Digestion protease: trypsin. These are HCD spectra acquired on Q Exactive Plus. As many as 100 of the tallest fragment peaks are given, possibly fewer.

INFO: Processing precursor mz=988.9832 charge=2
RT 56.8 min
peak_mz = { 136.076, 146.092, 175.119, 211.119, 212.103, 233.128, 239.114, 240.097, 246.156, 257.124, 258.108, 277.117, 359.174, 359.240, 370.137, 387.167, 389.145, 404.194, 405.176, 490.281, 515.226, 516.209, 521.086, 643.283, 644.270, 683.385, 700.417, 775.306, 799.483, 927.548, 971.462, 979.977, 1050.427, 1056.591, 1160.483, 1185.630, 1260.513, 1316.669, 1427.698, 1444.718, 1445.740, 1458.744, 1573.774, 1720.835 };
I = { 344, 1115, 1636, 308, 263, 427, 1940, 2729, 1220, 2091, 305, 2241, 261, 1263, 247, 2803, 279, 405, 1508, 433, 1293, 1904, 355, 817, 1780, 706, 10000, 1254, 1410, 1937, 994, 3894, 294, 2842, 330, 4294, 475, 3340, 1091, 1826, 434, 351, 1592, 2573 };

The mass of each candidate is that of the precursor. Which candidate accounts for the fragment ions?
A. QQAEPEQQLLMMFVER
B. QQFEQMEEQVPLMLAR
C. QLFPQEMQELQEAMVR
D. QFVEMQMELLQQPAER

B, which is QQFEQMEEQVPLMLAR. In terms of matched b and y ions, the counts are 3 for A, 16 for B, 1 for C and 1 for D.

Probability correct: 99%
Assigned peaks:
  700.417 y6
  1185.630 y10
  979.977 parent-H2O++
  1316.669 y11
  1056.591 y9
  387.167 b3-NH3
  240.097 b2-NH3
  1720.835 y14
  277.117 int. FE
  257.124 b2
  239.114 b2-H2O
  927.548 y8
  516.209 b4-NH3
  1444.718 y12
  644.270 b5-NH3
  175.119 y1
  1573.774 y13
  405.176 int. QFE
  799.483 y7
  515.226 b4-H2O
  359.240 y3
  775.306 b6-NH3
  246.156 y2
  1427.698 y12-NH3
  643.283 b5-H2O
  683.385 y6-NH3
  1260.513 b10-NH3
  490.281 y4
  404.194 b3
  258.108 int. EQ
  1050.427 b8